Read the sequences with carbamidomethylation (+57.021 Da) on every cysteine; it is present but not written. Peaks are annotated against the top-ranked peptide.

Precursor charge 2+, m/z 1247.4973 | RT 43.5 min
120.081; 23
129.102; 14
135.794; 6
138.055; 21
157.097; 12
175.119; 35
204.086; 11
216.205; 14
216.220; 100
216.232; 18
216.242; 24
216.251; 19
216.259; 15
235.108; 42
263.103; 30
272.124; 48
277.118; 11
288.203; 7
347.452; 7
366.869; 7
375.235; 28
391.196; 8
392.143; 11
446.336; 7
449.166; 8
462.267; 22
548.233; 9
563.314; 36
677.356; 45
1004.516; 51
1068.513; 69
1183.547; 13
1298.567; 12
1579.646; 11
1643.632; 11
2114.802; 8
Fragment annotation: y1+ = 175.119; y2+ = 288.203; y3+ = 375.235; y4+ = 462.267; y5+ = 563.314; y6+ = 677.356; y9+ = 1068.513; y10+ = 1183.547; y11+ = 1298.567; b2+ = 157.097; b3+ = 272.124; b5+ = 548.233; y9-CH4SO+ = 1004.516; y14-CH4SO+ = 1579.646; a2+ = 129.102; internal DF-CO = 235.108; internal DF = 263.103; internal FE = 277.118; internal DFE = 392.143; immonium F = 120.081
Call: GVDFESSEDDDDDPFM(ox)NTSSLR - 99%
Molecular formula: C101H148N26O46S | Calculated monoisotopic mass: 2492.9762 Da | Intensity explained: 65% | Bonds covered: 12 of 21 | Measured neutral mass: 2492.980 Da | Order not fixed by the main ion series: G1-V2, F4-E5, S6-D11, P14-M16

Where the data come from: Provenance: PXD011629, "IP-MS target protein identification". Conditions of this sample: material: SDS-PAGE gel band of immunoprecipitate; treatment: immunoprecipitation with monoclonal antibody; extract: antibody pull-down, in-gel digest. Digestion was done with trypsin. The peptide ions were fragmented by HCD.